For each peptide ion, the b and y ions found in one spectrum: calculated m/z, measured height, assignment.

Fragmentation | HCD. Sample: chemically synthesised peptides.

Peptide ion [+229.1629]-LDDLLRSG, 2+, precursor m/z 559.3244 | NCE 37
163.071 9 y2
319.172 4 y3
343.254 8 b1
432.257 4 y4
458.281 23 b2
478.292 23 b6^2
521.808 3 b7^2
545.341 65 y5
573.308 100 b3
660.367 36 y6
686.392 66 b4
775.394 17 y7
799.476 25 b5

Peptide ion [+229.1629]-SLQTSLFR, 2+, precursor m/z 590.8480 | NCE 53
175.119 100 y1
312.179 1 y5^2
317.202 81 b1
322.187 12 y2
430.286 60 b2
435.271 5 y3
522.303 4 y4
558.345 37 b3
623.351 3 y5
659.393 12 b4
746.425 4 b5

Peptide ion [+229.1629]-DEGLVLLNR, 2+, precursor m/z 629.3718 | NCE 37
175.119 54 y1
289.162 9 y2
345.197 31 b1
402.246 6 y3
474.240 16 b2
515.330 11 y4
531.261 17 b3
614.398 9 y5
644.345 70 b4
727.482 4 y6
743.414 100 b5
784.504 30 y7
856.498 66 b6
913.547 53 y8
969.582 18 b7
1083.625 18 b8

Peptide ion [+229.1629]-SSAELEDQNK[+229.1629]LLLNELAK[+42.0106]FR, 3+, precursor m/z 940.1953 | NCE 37
175.119 75 y1
317.202 47 b1
322.187 21 y2
404.234 30 b2
475.271 47 b3
492.293 19 y3
563.330 22 y4
604.314 83 b4
676.414 43 y5
717.398 30 b5
780.917 71 b10^2
805.457 16 y6
808.508 16 y11^2
837.459 68 b11^2
846.441 32 b6
865.530 12 y12^2
894.001 53 b12^2
919.500 45 y7
929.559 82 y13^2
950.543 20 b13^2
961.468 100 b7
987.073 18 y14^2
1007.565 19 b14^2
1032.584 48 y8
1051.594 8 y15^2
1072.086 29 b15^2
1089.526 8 b8
1108.136 12 y16^2
1128.628 10 b16^2
1145.668 40 y9
1164.147 16 b17^2
1172.657 16 y17^2
1203.569 11 b9
1208.176 7 y18^2
1249.199 4 b18^2
1251.692 8 y19^2
1258.752 29 y10
1322.734 25 b19^2

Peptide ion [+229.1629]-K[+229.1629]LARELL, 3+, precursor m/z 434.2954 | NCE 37
132.102 69 y1
245.186 17 y2
294.218 49 b1^2
350.760 71 b2^2
386.278 100 b3^2
464.329 6 b4^2
528.850 9 b5^2
530.330 17 y4
601.367 31 y5
714.451 34 y6

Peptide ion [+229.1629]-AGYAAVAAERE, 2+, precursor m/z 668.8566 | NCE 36
148.060 6 y1
288.143 6 y5^2
301.207 45 b1
304.162 51 y2
358.229 26 b2
433.204 5 y3
504.241 7 y4
521.292 31 b3
575.278 14 y5
592.329 35 b4
595.330 38 b10^2
663.366 100 b5
674.347 11 y6
745.384 15 y7
762.435 55 b6
816.421 23 y8
833.472 37 b7
904.509 19 b8
979.484 11 y9
1033.552 18 b9
1036.506 30 y10

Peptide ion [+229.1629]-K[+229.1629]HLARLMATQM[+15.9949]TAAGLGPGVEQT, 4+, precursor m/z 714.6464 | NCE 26
120.066 5 y1
248.124 20 y2
377.167 14 y3
586.009 19 b11^3
619.692 22 b12^3
630.309 20 y6
643.371 40 b13^3
667.050 57 b14^3
686.057 99 b15^3
687.331 24 y7
723.752 49 b16^3
742.759 100 b17^3
775.110 6 b18^3
794.117 55 b19^3
827.140 14 b20^3
870.154 15 b21^3
878.510 7 b11^2
964.552 14 b13^2
1000.071 12 b14^2
1028.582 52 b15^2
1085.124 24 b16^2
1113.634 23 b17^2
1190.672 6 b19^2

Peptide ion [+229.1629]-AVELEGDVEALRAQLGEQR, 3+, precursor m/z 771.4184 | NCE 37
175.119 34 y1
301.207 34 b1
303.178 78 y2
400.276 23 b2
432.220 1 y3
479.265 2 y8^2
489.242 11 y4
529.318 36 b3
535.807 2 y9^2
571.325 40 y10^2
602.326 8 y5
635.847 3 y11^2
642.402 24 b4
685.381 100 y12^2
730.384 9 y6
742.894 2 y13^2
756.417 12 b12^2
791.936 3 b13^2
801.421 24 y7
828.466 6 b6
835.926 7 y15^2
855.965 11 b14^2
892.469 12 y16^2
912.507 5 b15^2
941.018 6 b16^2
943.493 55 b7
956.990 11 y17^2
1005.539 31 b17^2
1006.524 29 y18^2
1042.562 16 b8
1069.568 13 b18^2
1171.604 9 b9
1242.641 3 b10

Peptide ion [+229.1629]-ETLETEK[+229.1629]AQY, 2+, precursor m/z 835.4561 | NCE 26
310.140 4 y2
359.213 27 b1
460.260 18 b2
573.345 17 b3
645.371 34 b7^2
680.890 38 b8^2
702.387 34 b4
738.435 25 y4
744.919 100 b9^2
803.435 13 b5
867.477 9 y5
932.477 21 b6
968.525 27 y6
1097.568 19 y7
1210.652 14 y8
1311.699 25 y9
1360.772 3 b8

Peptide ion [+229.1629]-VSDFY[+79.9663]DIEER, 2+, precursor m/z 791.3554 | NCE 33
175.119 80 y1
304.162 100 y2
329.239 58 b1
416.271 20 b2
433.204 20 y3
531.298 79 b3
546.288 88 y4
661.315 5 y5
678.366 20 b4
904.345 4 y6
921.396 11 b5
1036.423 79 b6
1051.413 39 y7
1149.507 18 b7
1166.440 8 y8
1253.472 32 y9
1278.549 27 b8
1407.592 16 b9

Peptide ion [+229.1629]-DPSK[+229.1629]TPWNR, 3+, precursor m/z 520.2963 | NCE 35
175.119 33 y1
289.162 3 y2
345.197 100 b1
443.774 20 b4^2
475.241 1 y3
494.297 42 b5^2
515.803 2 y6^2
529.282 2 b3
542.824 1 b6^2
559.319 2 y7^2
572.294 7 y4
607.846 96 y8^2
635.863 7 b7^2
673.342 2 y5
692.885 13 b8^2

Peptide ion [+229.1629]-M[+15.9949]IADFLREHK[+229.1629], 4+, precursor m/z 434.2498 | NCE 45
257.171 8 y2^2
321.692 1 y3^2
376.276 45 y1
377.206 100 b1
399.743 5 y4^2
456.285 11 y5^2
490.290 24 b2
513.335 20 y2
529.819 14 y6^2
561.327 1 b3
587.333 8 y7^2
622.851 3 y8^2
642.377 11 y3
676.354 2 b4

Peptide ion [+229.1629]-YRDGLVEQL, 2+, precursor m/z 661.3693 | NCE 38
132.102 10 y1
260.160 10 y2
361.195 8 b4^2
389.203 3 y3
393.234 4 b1
417.737 17 b5^2
467.271 27 b6^2
531.793 100 b7^2
549.335 4 b2
595.822 64 b8^2
664.362 13 b3
721.383 3 b4
834.467 13 b5
929.505 3 y8
933.536 15 b6
1062.578 28 b7
1190.637 3 b8